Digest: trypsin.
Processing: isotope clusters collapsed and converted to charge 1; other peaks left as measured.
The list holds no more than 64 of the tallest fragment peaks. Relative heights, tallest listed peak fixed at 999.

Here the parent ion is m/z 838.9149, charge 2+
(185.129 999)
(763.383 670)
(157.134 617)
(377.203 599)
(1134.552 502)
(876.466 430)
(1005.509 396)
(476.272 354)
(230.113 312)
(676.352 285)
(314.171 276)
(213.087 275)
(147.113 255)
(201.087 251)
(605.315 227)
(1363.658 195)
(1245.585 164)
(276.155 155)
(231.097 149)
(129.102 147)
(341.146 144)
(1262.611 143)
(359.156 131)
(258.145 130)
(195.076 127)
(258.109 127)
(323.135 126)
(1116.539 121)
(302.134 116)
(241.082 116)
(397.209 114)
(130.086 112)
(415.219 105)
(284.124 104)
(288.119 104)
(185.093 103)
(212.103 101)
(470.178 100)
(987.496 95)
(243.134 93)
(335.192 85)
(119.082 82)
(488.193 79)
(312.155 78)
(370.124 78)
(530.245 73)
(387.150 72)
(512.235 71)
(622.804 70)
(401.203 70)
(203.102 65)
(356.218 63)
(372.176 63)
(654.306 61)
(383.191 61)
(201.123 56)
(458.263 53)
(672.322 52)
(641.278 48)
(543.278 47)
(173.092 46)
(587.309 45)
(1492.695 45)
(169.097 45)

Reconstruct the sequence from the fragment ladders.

The precursor sits at m/z 838.9149 with charge 2+, so the neutral mass is 1675.815 Da.

The y series is read from the C-terminus and starts from water plus a proton (19.018):
y1 147.113: +128.095 = K
y2 276.155: +129.042 = E
y3 377.203: +101.048 = T
y4 476.272: +99.069 = V
y5 605.315: +129.043 = E
y6 676.352: +71.037 = A
y7 763.383: +87.031 = S
y8 876.466: +113.083 = L/I
y9 1005.509: +129.043 = E
y10 1134.552: +129.043 = E
y11 1262.611: +128.059 = Q
y12 1363.658: +101.047 = T
y13 1492.695: +129.037 = E
Gap from the last y ion to MH+: 184.13 = tentatively A + L/I, order unknown

b-ion ladder, read starting at the N-terminus, from a single proton (1.007):
b2 185.129: +184.122 = tentatively A + L/I, order unknown
b3 314.171: +129.042 = E
b4 415.219: +101.048 = T
b5 543.278: +128.059 = Q
b6 672.322: +129.044 = E

Combined: [184.122]ETQEELSAEVTEK. These steps give only the mass of each gap. Leu and Ile weigh the same, so both are written L.

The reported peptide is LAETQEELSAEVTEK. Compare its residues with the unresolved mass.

Gap 184.122 -> LA (184.121)
Whole peptide: calculated 1675.815 Da, measured 1675.815.

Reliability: very strong
Identified fragments: 147.113 (y1), 276.155 (y2), 377.203 (y3), 476.272 (y4), 605.315 (y5), 676.352 (y6), 763.383 (y7), 876.466 (y8), 1005.509 (y9), 1134.552 (y10), 1262.611 (y11), 1363.658 (y12), 1492.695 (y13), 185.129 (b2), 314.171 (b3), 415.219 (b4), 543.278 (b5), 672.322 (b6), 129.102 (y1-H2O), 130.086 (y1-NH3), 258.145 (y2-H2O), 458.263 (y4-H2O), 587.309 (y5-H2O), 987.496 (y9-H2O), 1116.539 (y10-H2O), 1245.585 (y11-NH3), 622.804 (y11-H2O 2+), 397.209 (b4-H2O), 654.306 (b6-H2O), 157.134 (a2), 173.092 (internal AE-CO), 201.087 (internal AE), 201.123 (internal LS), 203.102 (internal ET-CO), 212.103 (internal TQ-H2O), 213.087 (internal ET-H2O), 230.113 (internal TQ), 231.097 (internal ET), 243.134 (internal EL), 258.109 (internal QE), 284.124 (internal AET-H2O), 288.119 (internal SAE), 302.134 (internal AET), 341.146 (internal ETQ-H2O), 359.156 (internal ETQ), 372.176 (internal EEL), 387.150 (internal QEE), 401.203 (internal ELSA)